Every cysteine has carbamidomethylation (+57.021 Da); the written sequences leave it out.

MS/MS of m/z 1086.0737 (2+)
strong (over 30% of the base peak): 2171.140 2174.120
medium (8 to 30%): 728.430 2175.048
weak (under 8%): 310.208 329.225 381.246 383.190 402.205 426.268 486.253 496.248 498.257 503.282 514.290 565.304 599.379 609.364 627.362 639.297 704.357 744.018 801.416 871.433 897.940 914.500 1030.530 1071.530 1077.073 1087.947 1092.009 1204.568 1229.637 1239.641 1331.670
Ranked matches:
1. LLTADIDVTNNSWPKVEQK (0.90)
Modifications: none
Chemical formula: C96H155N25O32
Monoisotopic mass: 2170.1270 Da
Precursor mass error: +2.7 ppm
Intensity explained: 60%
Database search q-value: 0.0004
Measured neutral mass: 2170.133 Da
Ions assigned: 2171.140 = precursor, 728.430 = y6, 1077.073 = precursor-H2O^2+, 599.379 = a6, 914.500 = y7, 310.208 = b3-H2O, 503.282 = y4, 609.364 = b6-H2O, 514.290 = b5, 486.253 = y4-NH3, 1239.641 = b12-H2O, 1229.637 = y10, 627.362 = b6, 381.246 = b4-H2O

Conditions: The sample is from Flavobacterium johnsoniae. Peptides were produced with trypsin as the protease. Which instrument? timsTOF Pro.